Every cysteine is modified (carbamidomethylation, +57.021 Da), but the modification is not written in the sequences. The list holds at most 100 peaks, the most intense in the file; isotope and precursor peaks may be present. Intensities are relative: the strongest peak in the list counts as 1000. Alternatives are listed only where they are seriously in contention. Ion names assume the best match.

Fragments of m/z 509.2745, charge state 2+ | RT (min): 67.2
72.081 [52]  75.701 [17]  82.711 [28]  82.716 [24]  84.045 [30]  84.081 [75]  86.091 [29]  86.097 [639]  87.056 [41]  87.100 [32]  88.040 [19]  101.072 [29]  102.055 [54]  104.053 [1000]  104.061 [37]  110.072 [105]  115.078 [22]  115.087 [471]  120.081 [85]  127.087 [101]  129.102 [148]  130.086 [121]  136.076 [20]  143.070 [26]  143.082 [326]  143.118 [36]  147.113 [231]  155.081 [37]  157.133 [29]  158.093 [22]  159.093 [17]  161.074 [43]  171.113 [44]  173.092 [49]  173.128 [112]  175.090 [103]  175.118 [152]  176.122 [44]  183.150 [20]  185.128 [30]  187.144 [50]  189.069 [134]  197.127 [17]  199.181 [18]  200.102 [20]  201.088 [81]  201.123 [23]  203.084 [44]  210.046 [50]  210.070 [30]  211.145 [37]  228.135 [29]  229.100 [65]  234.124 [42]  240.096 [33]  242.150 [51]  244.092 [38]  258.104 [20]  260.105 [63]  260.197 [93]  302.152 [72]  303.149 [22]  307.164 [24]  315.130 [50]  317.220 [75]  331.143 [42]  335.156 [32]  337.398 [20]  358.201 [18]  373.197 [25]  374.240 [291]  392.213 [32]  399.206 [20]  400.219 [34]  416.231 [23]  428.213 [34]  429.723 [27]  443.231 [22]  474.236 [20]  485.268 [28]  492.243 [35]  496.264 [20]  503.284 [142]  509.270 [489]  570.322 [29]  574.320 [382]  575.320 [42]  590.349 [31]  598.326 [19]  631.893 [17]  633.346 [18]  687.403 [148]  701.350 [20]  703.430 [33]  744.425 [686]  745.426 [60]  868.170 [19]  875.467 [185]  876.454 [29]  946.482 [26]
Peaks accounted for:
* 147.113 = y1 +K
* 260.197 = y2 +L
* 317.220 = y3 +G
* 374.240 = y4 +G
* 503.284 = y5 +E
* 574.320 = y6 +A
* 687.403 = y7 +L
* 744.425 = y8 +G
* 875.467 = y9 +M
* 143.082 = b2 +AA
* 331.143 = b4 +MG
* 129.102 = y1-H2O
* 130.086 = y1-NH3
* 485.268 = y5-H2O
* 429.723 = y9-NH3^2+
* 115.087 = a2
* 303.149 = a4
* 509.270 = precursor^2+
* 143.118 = int(GL-CO)
* 157.133 = int(LA-CO)
* 161.074 = int(MG-CO)
* 171.113 = int(GL)
* 173.092 = int(AE-CO)
* 175.090 = int(AM-CO)
* 185.128 = int(LA)
* 189.069 = int(MG)
* 201.088 = int(AE)
* 203.084 = int(AM)
* 228.135 = int(GGL)
* 242.150 = int(GLA)
* 244.092 = int(EGG)
* 260.105 = int(AMG)
* 302.152 = int(MGL)
* 315.130 = int(AEGG)
* 84.045 = imm E-H2O
* 84.081 = imm K-NH3
* 86.097 = imm L/I
* 102.055 = imm E
* 104.053 = imm M
* 87.100 = imm L/I 13C
* 575.320 = y6 13C
* 745.426 = y8 13C
Proposed peptide: AAMGLAEGGLK (confidence 99%)
Precursor mass error: +1.9 ppm
Explained intensity: 77%
Bonds covered: 9 of 10
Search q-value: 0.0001
Protein: Succinate dehydrogenase [ubiquinone] flavoprotein subunit, mitochondrial (sdha-1, Q09508)
Species: Caenorhabditis elegans
Neutral mass: 1016.534 Da
Order not shown by the fragments: none

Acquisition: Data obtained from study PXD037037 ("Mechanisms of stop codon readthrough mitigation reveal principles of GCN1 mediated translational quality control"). The study's record names Caenorhabditis elegans and Homo sapiens. The protein sample was treated with trypsin for digestion. Fragmentation was carried out by HCD, with Q Exactive HF as the instrument.